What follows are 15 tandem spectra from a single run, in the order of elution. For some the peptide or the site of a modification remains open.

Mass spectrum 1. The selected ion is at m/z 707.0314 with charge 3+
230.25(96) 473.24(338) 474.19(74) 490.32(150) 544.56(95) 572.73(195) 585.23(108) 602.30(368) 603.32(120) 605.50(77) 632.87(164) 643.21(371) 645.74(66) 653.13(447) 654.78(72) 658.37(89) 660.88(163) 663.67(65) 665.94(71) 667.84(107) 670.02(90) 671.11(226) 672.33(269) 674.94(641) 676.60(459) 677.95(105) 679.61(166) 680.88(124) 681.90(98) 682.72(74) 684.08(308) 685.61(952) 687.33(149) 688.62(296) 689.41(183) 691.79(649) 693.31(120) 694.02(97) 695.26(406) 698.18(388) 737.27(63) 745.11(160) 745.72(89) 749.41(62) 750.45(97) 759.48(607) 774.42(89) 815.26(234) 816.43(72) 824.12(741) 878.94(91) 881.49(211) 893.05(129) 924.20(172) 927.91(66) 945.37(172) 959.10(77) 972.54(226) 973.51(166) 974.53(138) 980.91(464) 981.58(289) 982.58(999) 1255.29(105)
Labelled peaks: 602.30: y5 | 544.56: y7++ | 572.73: y8++ | 653.13: y9++ | 774.42: y11++ | 824.12: y12++ | 881.49: y13++ | 473.24: b2 | 815.26: b5 | 759.48: b9++ | 893.05: b12++ | 585.23: y5-NH3 | 750.45: b9-H2O++ | 658.37: a4 | 474.19: b2 isotope | 603.32: y5 isotope | 816.43: b5 isotope
Peptide candidates:
1. [TMT6plex]-QDVNEC[Carbamidomethyl]GQK[TMT6plex]PGLC[Carbamidomethyl]R	0.99
PTMs: a TMT 6/10/11-plex tag on the N-terminus, carbamidomethylation on C6, a TMT 6/10/11-plex tag on K9 and carbamidomethylation on C13
Chemical formula: C81[13C]8H149N25[15N]2O28S2
Mass error: +0.4 ppm

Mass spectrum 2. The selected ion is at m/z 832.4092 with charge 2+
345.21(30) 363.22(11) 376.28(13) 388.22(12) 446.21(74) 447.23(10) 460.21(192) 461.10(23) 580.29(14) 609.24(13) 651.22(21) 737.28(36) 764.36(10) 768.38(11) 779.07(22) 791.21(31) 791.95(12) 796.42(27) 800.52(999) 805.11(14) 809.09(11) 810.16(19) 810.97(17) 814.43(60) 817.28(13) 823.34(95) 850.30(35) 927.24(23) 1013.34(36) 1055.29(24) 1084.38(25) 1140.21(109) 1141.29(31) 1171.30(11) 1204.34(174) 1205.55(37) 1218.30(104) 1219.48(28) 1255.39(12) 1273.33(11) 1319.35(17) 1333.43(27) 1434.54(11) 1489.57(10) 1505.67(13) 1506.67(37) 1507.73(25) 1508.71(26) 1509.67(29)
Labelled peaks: 651.22: y7 | 814.43: y8 | 927.24: y9 | 1055.29: y10 | 1218.30: y11 | 1333.43: y12 | 446.21: b2 | 737.28: b4 | 850.30: b5 | 1013.34: b6 | 1084.38: b7 | 1489.57: b12 | 823.34: parent-H2O++ | 447.23: b2 isotope | 1219.48: y11 isotope
Peptide candidates:
1. [TMT6plex]-TDYQLYASGSSSR	0.99
PTMs: a TMT 6/10/11-plex tag on the N-terminus
Chemical formula: C68[13C]4H111N18[15N]O26
Mass error: -0.8 ppm

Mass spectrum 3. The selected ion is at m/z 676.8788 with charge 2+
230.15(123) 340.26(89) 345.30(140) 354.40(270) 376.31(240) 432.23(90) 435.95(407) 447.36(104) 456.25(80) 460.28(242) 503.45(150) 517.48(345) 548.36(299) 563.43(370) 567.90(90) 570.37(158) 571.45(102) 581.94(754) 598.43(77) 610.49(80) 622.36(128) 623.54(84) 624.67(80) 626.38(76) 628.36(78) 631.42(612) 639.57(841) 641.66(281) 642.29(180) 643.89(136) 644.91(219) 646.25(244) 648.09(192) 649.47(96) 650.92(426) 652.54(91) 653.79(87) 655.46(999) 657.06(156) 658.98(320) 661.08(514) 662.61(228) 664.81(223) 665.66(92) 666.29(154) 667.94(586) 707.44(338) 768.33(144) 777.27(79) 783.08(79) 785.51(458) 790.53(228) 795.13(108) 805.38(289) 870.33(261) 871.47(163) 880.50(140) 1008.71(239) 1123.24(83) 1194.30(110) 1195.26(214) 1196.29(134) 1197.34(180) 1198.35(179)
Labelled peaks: 376.31: y1 | 447.36: y2 | 548.36: y3 | 790.53: y5 | 1008.71: y7 | 345.30: b1 | 432.23: b2 | 563.43: b3 | 805.38: b5 | 667.94: parent-H2O++
Peptide candidates:
1. [TMT6plex]-DSMLETAK[TMT6plex]	0.90
PTMs: a TMT 6/10/11-plex tag on the N-terminus and a TMT 6/10/11-plex tag on K8
Chemical formula: C52[13C]8H103N11[15N]2O19S
Mass error: +0.6 ppm

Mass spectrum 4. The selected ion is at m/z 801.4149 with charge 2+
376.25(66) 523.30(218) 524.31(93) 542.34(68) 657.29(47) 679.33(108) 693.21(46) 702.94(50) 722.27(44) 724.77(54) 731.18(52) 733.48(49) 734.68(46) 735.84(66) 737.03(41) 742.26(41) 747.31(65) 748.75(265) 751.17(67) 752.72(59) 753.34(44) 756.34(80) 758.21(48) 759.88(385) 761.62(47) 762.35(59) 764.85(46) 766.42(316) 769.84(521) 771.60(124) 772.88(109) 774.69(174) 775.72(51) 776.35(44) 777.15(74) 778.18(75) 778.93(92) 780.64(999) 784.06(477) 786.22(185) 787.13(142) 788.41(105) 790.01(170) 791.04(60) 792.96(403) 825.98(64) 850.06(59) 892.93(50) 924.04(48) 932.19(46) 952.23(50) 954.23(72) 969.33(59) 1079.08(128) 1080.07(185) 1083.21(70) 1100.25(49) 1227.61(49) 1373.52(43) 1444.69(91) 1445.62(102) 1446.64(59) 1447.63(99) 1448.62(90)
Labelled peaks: 376.25: y1 | 523.30: y2 | 524.31: y2 isotope
Peptide candidates:
1. [TMT6plex]-ATTMSENDFK[TMT6plex]	0.85
PTMs: a TMT 6/10/11-plex tag on the N-terminus and a TMT 6/10/11-plex tag on K10
Chemical formula: C63[13C]8H114N14[15N]2O23S
Mass error: -1.3 ppm

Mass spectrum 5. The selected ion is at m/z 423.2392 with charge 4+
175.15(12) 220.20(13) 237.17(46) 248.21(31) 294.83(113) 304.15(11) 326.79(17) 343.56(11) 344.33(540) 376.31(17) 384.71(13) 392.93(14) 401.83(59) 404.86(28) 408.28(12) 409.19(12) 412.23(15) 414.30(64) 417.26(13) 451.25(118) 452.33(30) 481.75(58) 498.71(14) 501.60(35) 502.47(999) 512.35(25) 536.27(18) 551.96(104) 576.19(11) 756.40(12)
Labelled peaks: 502.47: y9++ | 551.96: y10++ | 237.17: b2++ | 294.83: b3++ | 344.33: b4++ | 451.25: b6++
Peptide candidates:
1. [TMT6plex]-SRDVVDEVSVSLR	0.80

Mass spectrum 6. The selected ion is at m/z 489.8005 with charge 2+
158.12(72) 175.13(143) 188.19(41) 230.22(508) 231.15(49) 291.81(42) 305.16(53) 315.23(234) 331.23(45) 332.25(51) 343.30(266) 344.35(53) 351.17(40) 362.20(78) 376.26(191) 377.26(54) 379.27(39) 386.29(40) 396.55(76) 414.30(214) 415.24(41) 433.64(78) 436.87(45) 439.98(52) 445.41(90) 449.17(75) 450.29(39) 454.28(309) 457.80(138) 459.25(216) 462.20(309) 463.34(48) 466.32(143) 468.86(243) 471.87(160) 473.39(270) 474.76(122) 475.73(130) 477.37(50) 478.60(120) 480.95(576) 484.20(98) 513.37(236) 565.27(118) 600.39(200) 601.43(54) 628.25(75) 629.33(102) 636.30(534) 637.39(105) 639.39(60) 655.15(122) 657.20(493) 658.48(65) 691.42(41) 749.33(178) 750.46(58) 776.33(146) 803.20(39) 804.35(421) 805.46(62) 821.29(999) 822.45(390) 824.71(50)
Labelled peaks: 175.13: y1 | 379.27: y3 | 466.32: y4 | 565.27: y5 | 636.30: y6 | 343.30: b1 | 414.30: b2 | 513.37: b3 | 600.39: b4 | 804.35: b6 | 158.12: y1-NH3 | 305.16: y2-NH3 | 362.20: y3-NH3 | 449.17: y4-NH3 | 639.39: b5-H2O | 315.23: a1 | 386.29: a2 | 480.95: parent-H2O++ | 415.24: b2 isotope | 601.43: b4 isotope | 637.39: y6 isotope | 805.46: b6 isotope
Peptide candidates:
1. [TMT6plex]-IAVSGFR	0.99
PTMs: a TMT 6/10/11-plex tag on the N-terminus
Chemical formula: C42[13C]4H76N11[15N]O11
Mass error: +0.3 ppm

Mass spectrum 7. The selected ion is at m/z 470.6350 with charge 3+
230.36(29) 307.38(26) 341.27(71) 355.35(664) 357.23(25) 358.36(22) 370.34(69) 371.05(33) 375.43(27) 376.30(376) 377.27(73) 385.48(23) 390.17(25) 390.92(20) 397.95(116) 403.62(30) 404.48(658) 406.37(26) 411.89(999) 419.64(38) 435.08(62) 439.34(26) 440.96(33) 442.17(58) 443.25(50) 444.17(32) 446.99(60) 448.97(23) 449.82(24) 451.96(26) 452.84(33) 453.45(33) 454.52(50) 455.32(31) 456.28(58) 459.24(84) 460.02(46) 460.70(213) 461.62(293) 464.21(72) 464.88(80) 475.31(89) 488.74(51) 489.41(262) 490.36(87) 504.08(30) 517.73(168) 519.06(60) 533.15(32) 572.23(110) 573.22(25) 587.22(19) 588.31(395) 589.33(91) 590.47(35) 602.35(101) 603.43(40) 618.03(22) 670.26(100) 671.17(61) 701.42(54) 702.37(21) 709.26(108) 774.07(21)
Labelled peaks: 376.30: y1 | 475.31: y2 | 588.31: y3 | 701.42: y4 | 572.23: b3 | 709.26: b4 | 355.35: b4++ | 411.89: b5++ | 517.73: b7++ | 459.24: b6-H2O++ | 377.27: y1 isotope | 573.22: b3 isotope | 589.33: y3 isotope | 702.37: y4 isotope
Peptide candidates:
1. [TMT6plex]-DVQHLLVK[TMT6plex]	0.98
PTMs: a TMT 6/10/11-plex tag on the N-terminus and a TMT 6/10/11-plex tag on K8
Chemical formula: C59[13C]8H114N14[15N]2O16
Mass error: +1.7 ppm

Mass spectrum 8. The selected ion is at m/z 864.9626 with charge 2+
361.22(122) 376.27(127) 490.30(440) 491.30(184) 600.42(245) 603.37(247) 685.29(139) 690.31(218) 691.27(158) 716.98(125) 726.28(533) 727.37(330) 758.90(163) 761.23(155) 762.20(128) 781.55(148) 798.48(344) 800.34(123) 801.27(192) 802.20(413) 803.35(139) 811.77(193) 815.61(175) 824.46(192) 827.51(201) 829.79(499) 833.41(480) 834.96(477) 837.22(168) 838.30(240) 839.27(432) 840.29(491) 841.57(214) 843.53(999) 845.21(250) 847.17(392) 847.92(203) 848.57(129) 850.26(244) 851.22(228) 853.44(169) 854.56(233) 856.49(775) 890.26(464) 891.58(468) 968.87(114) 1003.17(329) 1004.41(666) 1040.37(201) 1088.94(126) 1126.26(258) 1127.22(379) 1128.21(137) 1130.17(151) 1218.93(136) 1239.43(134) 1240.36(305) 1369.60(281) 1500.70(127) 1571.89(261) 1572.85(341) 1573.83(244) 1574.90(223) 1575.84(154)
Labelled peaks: 726.28: y6 | 839.27: y7 | 1126.26: y10 | 1239.43: y11 | 361.22: b1 | 490.30: b2 | 603.37: b3 | 690.31: b4 | 761.23: b5 | 890.26: b6 | 1003.17: b7 | 491.30: b2 isotope | 727.37: y6 isotope
Peptide candidates:
1. [TMT6plex]-MEISAELPQTPQR	0.99
PTMs: a TMT 6/10/11-plex tag on the N-terminus
Chemical formula: C71[13C]4H126N19[15N]O24S
Mass error: +1.6 ppm

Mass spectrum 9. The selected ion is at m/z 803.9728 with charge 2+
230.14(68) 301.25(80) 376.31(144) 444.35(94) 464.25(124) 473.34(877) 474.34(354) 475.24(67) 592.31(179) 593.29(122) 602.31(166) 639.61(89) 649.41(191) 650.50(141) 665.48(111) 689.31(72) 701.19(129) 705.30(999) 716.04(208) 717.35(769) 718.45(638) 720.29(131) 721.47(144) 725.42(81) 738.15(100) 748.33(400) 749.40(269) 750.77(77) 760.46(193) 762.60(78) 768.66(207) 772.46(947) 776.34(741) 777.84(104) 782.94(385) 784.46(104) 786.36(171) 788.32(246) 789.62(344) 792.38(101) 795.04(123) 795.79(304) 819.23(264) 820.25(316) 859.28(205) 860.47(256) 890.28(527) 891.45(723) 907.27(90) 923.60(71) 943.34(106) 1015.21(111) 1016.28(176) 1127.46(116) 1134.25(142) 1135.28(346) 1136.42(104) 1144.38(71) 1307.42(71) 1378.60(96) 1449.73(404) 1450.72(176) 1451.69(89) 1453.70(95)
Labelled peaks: 376.31: y1 | 473.34: y2 | 717.35: y4 | 788.32: y5 | 859.28: y6 | 301.25: b1 | 464.25: b2 | 592.31: b3 | 649.41: b4 | 748.33: b5 | 819.23: b6 | 890.28: b7 | 1134.25: b9 | 602.31: y3-H2O | 720.29: a5 | 795.04: parent-H2O++ | 795.79: parent-NH3++ | 474.34: y2 isotope
Peptide candidates:
1. [TMT6plex]-AYQGVAAPFPK[TMT6plex]	0.99
PTMs: a TMT 6/10/11-plex tag on the N-terminus and a TMT 6/10/11-plex tag on K11
Chemical formula: C71[13C]8H121N15[15N]2O18
Mass error: +1.6 ppm

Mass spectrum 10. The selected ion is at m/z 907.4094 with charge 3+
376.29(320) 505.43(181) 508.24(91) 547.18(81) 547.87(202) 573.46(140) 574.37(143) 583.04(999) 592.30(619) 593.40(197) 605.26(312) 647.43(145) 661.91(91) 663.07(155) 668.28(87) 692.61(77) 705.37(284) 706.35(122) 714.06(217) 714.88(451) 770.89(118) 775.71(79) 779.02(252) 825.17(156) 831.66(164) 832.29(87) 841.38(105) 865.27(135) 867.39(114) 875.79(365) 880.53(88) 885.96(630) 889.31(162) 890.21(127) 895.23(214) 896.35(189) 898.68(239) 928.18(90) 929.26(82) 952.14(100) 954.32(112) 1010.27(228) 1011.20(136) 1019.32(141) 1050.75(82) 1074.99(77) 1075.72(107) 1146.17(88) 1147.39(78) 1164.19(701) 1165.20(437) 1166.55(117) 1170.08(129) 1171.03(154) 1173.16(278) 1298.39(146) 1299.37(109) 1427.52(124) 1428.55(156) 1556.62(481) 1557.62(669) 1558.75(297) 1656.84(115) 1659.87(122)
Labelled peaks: 376.29: y1 | 505.43: y2 | 592.30: y3 | 705.37: y4 | 865.27: y5 | 583.04: y8++ | 647.43: y9++ | 775.71: y11++ | 508.24: b2 | 668.28: b3 | 895.23: b5 | 1010.27: b6 | 1298.39: b8 | 1427.52: b9 | 1556.62: b10 | 779.02: b10++ | 1173.16: b17++ | 574.37: y3-H2O | 875.79: b12-H2O++ | 867.39: a5 | 1164.19: b17-H2O++ or y8 | 593.40: y3 isotope | 706.35: y4 isotope | 1011.20: b6 isotope | 1299.37: b8 isotope
Peptide candidates:
1. [TMT6plex]-FMC[Carbamidomethyl]NLDC[Carbamidomethyl]QEEPDSC[Carbamidomethyl]ISEK[TMT6plex]	0.99
PTMs: a TMT 6/10/11-plex tag on the N-terminus, carbamidomethylation on C3, carbamidomethylation on C7, carbamidomethylation on C14 and a TMT 6/10/11-plex tag on K18
Chemical formula: C106[13C]8H180N26[15N]2O40S4
Mass error: +2.2 ppm

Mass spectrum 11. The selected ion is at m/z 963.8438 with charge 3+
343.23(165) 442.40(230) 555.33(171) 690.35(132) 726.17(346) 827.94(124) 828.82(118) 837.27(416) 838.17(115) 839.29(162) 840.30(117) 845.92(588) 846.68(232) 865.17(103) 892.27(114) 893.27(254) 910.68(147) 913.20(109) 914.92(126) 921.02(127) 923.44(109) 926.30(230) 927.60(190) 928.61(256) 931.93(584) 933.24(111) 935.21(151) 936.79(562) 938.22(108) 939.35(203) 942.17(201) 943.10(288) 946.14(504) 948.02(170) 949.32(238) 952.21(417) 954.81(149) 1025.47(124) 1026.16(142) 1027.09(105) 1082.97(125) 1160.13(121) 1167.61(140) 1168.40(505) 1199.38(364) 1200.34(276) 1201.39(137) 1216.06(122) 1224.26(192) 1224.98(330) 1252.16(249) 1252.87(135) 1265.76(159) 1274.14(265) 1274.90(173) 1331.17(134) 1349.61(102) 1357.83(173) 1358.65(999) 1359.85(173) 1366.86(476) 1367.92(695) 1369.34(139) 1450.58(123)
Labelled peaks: 845.92: y12++ | 1026.16: y16++ | 1168.40: y19++ | 1224.98: y20++ | 1274.14: y21++ | 555.33: b3 | 726.17: b5 | 839.29: b6 | 926.30: b7 | 1199.38: b10 | 1252.16: b19++ | 1358.65: b21++ | 892.27: b15-H2O++ | 1200.34: b10 isotope
Peptide candidates:
1. [TMT6plex]-LVLGNLSGTDQLSC[Carbamidomethyl]NSEQK[TMT6plex]PDR	0.90
PTMs: a TMT 6/10/11-plex tag on the N-terminus, carbamidomethylation on C14 and a TMT 6/10/11-plex tag on K19
Chemical formula: C115[13C]8H207N33[15N]2O42S
Mass error: +1.0 ppm

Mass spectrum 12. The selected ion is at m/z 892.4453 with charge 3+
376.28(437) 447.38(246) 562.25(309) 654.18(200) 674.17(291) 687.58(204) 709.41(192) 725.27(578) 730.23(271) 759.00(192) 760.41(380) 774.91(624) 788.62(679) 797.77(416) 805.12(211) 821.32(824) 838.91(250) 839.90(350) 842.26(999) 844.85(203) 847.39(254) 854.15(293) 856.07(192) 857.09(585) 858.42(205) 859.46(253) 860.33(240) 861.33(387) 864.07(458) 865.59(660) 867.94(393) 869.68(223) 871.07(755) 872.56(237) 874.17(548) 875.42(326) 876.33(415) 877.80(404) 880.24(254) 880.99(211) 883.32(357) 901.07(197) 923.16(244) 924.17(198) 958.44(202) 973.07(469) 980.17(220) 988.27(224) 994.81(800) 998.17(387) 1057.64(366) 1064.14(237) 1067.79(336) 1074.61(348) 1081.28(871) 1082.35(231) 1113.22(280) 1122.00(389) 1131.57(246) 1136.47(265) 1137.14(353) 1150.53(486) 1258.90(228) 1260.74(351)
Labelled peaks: 376.28: y1 | 447.38: y2 | 562.25: y3 | 725.27: y4 | 854.15: y5 | 797.77: y12++ | 958.44: y15++ | 760.41: b5 | 654.18: b10++ | 774.91: b12++ | 839.90: b13++ | 867.94: b14++ | 1057.64: b17++ | 1150.53: b19++ | 709.41: b11-H2O++
Peptide candidates:
1. [TMT6plex]-VGTC[Carbamidomethyl]LYASPEQLEGSEYDAK[TMT6plex]	0.99
PTMs: a TMT 6/10/11-plex tag on the N-terminus, carbamidomethylation on C4 and a TMT 6/10/11-plex tag on K20
Chemical formula: C111[13C]8H185N25[15N]2O40S
Mass error: -2.3 ppm

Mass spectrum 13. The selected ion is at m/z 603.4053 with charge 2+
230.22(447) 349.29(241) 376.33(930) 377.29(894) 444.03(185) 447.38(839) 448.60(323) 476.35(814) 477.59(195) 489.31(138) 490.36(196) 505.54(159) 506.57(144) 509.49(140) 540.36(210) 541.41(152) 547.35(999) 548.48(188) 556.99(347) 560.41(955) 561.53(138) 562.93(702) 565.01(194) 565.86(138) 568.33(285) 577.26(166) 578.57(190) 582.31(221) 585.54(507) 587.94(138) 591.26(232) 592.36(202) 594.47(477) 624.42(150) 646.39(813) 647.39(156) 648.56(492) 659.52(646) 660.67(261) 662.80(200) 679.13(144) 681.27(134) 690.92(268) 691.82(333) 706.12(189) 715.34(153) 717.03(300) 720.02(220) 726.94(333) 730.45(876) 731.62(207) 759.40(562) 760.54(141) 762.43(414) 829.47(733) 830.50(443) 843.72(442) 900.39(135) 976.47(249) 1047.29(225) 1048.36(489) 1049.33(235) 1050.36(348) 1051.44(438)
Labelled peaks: 376.33: y1 | 447.38: y2 | 560.41: y3 | 659.52: y4 | 730.45: y5 | 829.47: y6 | 476.35: b2 | 547.35: b3 | 646.39: b4 | 759.40: b5 | 349.29: a1 | 594.47: parent-H2O++ | 548.48: b3 isotope | 561.53: y3 isotope | 647.39: b4 isotope | 660.67: y4 isotope | 731.62: y5 isotope | 760.54: b5 isotope
Peptide candidates:
1. [TMT6plex]-FVAVLAK[TMT6plex]	0.99
PTMs: a TMT 6/10/11-plex tag on the N-terminus and a TMT 6/10/11-plex tag on K7
Chemical formula: C53[13C]8H102N10[15N]2O12
Mass error: +0.9 ppm

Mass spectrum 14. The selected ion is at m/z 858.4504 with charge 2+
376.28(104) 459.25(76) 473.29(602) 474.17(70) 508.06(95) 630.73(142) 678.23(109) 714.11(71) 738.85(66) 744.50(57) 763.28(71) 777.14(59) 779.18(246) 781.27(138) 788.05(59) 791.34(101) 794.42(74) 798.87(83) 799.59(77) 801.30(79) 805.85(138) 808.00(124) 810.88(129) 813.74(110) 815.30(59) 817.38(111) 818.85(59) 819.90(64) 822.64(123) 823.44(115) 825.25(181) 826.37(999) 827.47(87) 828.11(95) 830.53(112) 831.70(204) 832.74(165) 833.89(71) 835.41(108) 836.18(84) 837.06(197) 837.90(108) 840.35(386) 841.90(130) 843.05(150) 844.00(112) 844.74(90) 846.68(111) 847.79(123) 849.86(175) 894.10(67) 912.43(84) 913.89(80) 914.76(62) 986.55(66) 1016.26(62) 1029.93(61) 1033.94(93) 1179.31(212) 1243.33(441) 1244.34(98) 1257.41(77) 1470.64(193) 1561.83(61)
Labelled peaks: 459.25: b2 | 1470.64: b10 | 986.55: a6
Peptide candidates:
1. [TMT6plex]-NDLQQWIEVDAR	0.55

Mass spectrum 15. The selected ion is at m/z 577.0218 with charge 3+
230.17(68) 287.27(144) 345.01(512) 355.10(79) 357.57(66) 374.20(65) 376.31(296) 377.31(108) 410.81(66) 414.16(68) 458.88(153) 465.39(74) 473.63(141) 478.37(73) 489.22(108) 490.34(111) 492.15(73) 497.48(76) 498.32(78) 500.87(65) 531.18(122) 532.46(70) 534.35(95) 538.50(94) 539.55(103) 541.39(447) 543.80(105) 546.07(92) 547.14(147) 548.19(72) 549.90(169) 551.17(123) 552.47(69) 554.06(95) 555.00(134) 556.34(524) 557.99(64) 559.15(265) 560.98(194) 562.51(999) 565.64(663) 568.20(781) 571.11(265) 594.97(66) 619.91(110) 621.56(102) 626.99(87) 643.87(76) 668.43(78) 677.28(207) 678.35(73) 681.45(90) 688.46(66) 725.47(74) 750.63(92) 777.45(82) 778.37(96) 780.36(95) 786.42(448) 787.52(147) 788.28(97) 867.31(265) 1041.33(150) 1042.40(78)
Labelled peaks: 532.46: y2 | 688.46: y4 | 345.01: y4++ | 677.28: y10++ | 490.34: b2 | 549.90: b8++ | 778.37: b10++ | 571.11: parent-H2O+++
Peptide candidates:
1. [TMT6plex]-FLSHLVDGVK[TMT6plex]R	0.90
PTMs: a TMT 6/10/11-plex tag on the N-terminus and a TMT 6/10/11-plex tag on K10
Chemical formula: C74[13C]8H135N19[15N]2O19
Mass error: -1.0 ppm

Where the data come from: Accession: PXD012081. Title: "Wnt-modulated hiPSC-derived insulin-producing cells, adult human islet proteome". The biological material was derived from Homo sapiens. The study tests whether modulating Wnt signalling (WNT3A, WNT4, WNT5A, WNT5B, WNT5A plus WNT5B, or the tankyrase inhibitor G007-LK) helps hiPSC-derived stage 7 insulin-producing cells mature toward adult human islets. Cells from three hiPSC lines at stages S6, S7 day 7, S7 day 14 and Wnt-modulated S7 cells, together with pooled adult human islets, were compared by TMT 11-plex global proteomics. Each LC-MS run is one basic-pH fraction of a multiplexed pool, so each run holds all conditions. The sample: run type: fraction series; material: hiPSC-derived pancreatic endocrine cells and adult pancreatic islets (mixed in TMT pool); extract: basic pH reversed-phase peptide fraction. The digest was prepared with trypsin. Which instrument and fragmentation? Orbitrap Fusion and CID. The fragment scans are low resolution (about ±0.5 m/z).